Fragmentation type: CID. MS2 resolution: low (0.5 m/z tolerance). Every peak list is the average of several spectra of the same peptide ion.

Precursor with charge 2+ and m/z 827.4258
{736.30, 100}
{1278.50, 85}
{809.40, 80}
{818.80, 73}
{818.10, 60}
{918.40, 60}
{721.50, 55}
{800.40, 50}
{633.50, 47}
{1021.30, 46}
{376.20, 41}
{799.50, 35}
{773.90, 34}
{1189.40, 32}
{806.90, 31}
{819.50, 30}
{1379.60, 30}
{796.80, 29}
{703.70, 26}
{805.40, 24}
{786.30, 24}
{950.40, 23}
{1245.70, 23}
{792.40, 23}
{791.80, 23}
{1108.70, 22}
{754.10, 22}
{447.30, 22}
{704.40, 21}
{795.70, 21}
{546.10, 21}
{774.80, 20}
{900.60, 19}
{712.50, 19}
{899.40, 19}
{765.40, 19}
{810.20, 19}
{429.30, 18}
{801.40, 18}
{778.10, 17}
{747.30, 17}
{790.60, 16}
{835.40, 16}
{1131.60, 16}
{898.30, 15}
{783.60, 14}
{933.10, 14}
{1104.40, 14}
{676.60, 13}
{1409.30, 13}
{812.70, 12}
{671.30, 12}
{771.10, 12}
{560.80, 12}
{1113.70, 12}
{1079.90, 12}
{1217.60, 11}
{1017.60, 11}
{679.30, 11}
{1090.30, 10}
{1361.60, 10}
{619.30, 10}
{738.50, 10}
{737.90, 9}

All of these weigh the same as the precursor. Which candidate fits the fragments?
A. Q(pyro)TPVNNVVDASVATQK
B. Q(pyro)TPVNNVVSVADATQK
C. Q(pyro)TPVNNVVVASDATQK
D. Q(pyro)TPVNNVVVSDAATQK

Q(pyro)TPVNNVVDASVATQK, candidate A. Matched b and y ion counts: 18 for A, 14 for B, 12 for C and 14 for D.

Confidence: near certain, 99%
Matched peaks:
- y3, 376.20
- y4, 447.30
- y5, 546.10
- b6-H2O, 619.30
- y6, 633.50
- y7, 704.40
- y14(2+), 721.50
- b7, 736.30
- p-H2O(2+), 818.80
- y8, 819.50
- b8, 835.40
- y9, 918.40
- b9, 950.40
- y10, 1017.60
- b10, 1021.30
- y11, 1131.60
- y12, 1245.70
- b13, 1278.50
- b14-H2O, 1361.60
- b14, 1379.60